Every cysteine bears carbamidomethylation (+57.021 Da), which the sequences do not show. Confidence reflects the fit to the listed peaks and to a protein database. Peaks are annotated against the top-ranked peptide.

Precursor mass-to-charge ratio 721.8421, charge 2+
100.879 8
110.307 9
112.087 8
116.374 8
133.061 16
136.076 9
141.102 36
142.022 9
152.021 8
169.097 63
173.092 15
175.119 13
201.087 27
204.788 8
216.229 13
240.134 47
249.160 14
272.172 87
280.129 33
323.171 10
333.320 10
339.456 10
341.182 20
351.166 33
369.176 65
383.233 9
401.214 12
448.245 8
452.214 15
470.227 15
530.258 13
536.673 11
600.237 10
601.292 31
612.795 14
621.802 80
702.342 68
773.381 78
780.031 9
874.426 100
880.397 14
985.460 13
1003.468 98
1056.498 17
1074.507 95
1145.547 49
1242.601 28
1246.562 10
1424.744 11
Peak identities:
  175.119 y1
  272.172 y2
  401.214 y3
  530.258 y4
  601.292 y5
  702.342 y6
  773.381 y7
  874.426 y8
  1003.468 y9
  1074.507 y10
  1145.547 y11
  1242.601 y12
  621.802 y12^2+
  201.087 b2
  369.176 b4
  985.460 y9-H2O
  1056.498 y10-H2O
  612.795 y12-H2O^2+
  280.129 b3-H2O
  351.166 b4-H2O
  173.092 a2
  341.182 a4
  141.102 int. AP-CO
  169.097 int. AP
  240.134 int. APA
  470.227 int. PAAET
  112.087 immonium R-NH3
Interpretation: EAPAAETATAEEPR (0.99)
PTMs: none; Elemental formula: C59H95N17O25; Calculated monoisotopic mass: 1441.6685 Da; Precursor error: +0.8 ppm; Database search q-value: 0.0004; Stretches of unproven order: E1-A2

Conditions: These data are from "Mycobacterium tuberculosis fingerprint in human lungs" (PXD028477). Species in the dataset: Homo sapiens and Mycobacterium tuberculosis H37Rv. Recorded for this sample: material: exhaled breath condensate; extract: total protein, trypsin digest. Enzyme: trypsin. The instrument used was Q Exactive HF-X.